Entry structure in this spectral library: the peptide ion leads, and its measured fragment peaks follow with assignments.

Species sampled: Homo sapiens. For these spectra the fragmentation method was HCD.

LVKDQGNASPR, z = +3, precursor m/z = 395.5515
* 112.087/5 [imm. R-NH3]
* 115.086/6
* 129.102/100
* 147.112/5
* 155.081/5
* 158.093/7 [y1-NH3]
* 169.060/5
* 175.119/37 [y1]
* 185.165/60 [a2]
* 186.087/8 [internal QG]
* 209.092/6
* 212.139/6
* 213.160/10 [b2]
* 226.118/11
* 227.102/6
* 228.171/8 [internal VK]
* 243.150/4
* 244.129/14 [internal KD]
* 254.113/4
* 255.145/33 [y2-NH3]
* 272.172/54 [y2]
* 301.114/5 [internal DQG]
* 303.214/10
* 329.194/7
* 330.687/5
* 343.197/8 [internal VKD]
* 359.204/49 [y3]
* 386.220/9
* 399.209/13
* 412.182/4
* 412.229/5 [y4-H2O]
* 412.889/9
* 429.209/8 [internal KDQG]
* 430.241/65 [y4]
* 432.256/5
* 440.226/8
* 454.248/8
* 456.281/5 [b4]
* 459.247/7
* 469.719/9
* 477.739/4 [y9-H2O^2+]
* 478.233/29 [y9-NH3^2+]
* 481.204/5
* 482.758/23
* 486.746/54 [y9^2+]
* 526.224/7
* 527.257/5 [y5-NH3]
* 527.765/6 [y10-NH3^2+]
* 533.282/10
* 536.276/4 [y10^2+]
* 543.250/6
* 544.284/21 [y5]
* 545.340/18
* 584.278/10 [y6-NH3]
* 601.305/29 [y6]
* 624.328/6
* 641.359/5 [b6]
* 660.367/33
* 695.307/7
* 712.337/27 [y7-NH3]
* 729.364/31 [y7]
* 810.332/6
* 827.364/27 [y8-NH3]
* 844.391/78 [y8]
Match confidence: almost certain

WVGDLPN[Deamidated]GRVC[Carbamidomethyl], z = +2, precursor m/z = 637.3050
* 101.071/14
* 110.071/10
* 120.081/6
* 127.087/6
* 129.102/11
* 130.065/18
* 132.081/10
* 136.076/5
* 137.117/10
* 143.118/6
* 144.081/6
* 147.112/6
* 159.091/53 [imm. W]
* 170.060/15
* 175.119/6
* 179.048/7 [y1]
* 183.112/10
* 185.128/5
* 186.128/27
* 187.086/21
* 196.111/6
* 197.103/5
* 201.123/8
* 211.107/9
* 213.139/20
* 215.139/8
* 216.098/5
* 241.133/57
* 244.166/5
* 258.107/4
* 258.160/90 [a2]
* 269.128/11
* 272.124/15 [internal VGD]
* 278.117/7 [y2]
* 286.156/16 [b2]
* 298.157/7
* 326.148/12
* 339.166/34
* 352.164/8 [y6^2+]
* 357.214/7
* 413.181/15
* 426.208/7 [internal PN[Deamidated]GR]
* 441.176/14
* 458.202/7 [b4]
* 491.239/100 [y4]
* 508.253/4
* 525.276/5 [internal PN[Deamidated]GRV]
* 526.266/5
* 588.251/6
* 589.243/8 [y5-NH3]
* 606.266/54 [y5]
* 612.309/5
* 685.308/8
* 686.293/12 [y6-NH3]
* 700.365/4
* 702.357/6
* 703.318/88 [y6]
* 798.391/5
* 809.452/11
* 816.401/32 [y7]
* 818.427/6
* 819.445/6
* 988.450/48 [y9]
* 1087.518/8 [y10]
Match confidence: almost certain

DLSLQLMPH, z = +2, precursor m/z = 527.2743
* 101.071/7 [imm. Q]
* 110.071/9 [imm. H]
* 120.081/23
* 129.102/5
* 136.076/7
* 141.102/5
* 141.139/3
* 143.118/6
* 155.118/4
* 156.077/29 [y1]
* 156.101/4
* 157.133/3
* 169.133/5
* 171.112/3
* 173.128/18
* 175.119/9
* 183.113/10
* 185.128/11
* 185.165/5
* 187.108/3
* 187.143/3
* 197.128/8
* 199.181/6
* 200.139/8
* 201.107/4
* 201.123/100 [a2]
* 207.111/5
* 209.128/3
* 226.156/3
* 228.135/5
* 229.118/23 [b2]
* 233.165/5
* 235.120/24 [y2-H2O]
* 240.134/3
* 242.150/8 [internal LQ]
* 253.129/77 [y2]
* 254.155/6
* 261.159/3
* 268.165/3
* 298.140/16 [b3-H2O]
* 313.192/3
* 316.150/11 [b3]
* 329.182/11 [internal SLQ]
* 339.240/8
* 355.233/3 [internal LQL]
* 373.191/3 [internal QLM]
* 384.169/7 [y3]
* 442.270/8
* 484.246/4
* 497.252/6 [y4]
* 499.327/4
* 569.300/3
* 574.294/10
* 607.298/4
* 608.286/11 [y5-NH3]
* 615.355/4
* 625.310/5 [y5]
* 687.380/25
* 704.408/4
* 738.397/3 [y6]
* 825.427/7 [y7]
* 827.423/3
* 857.488/12
* 940.520/7
Match confidence: almost certain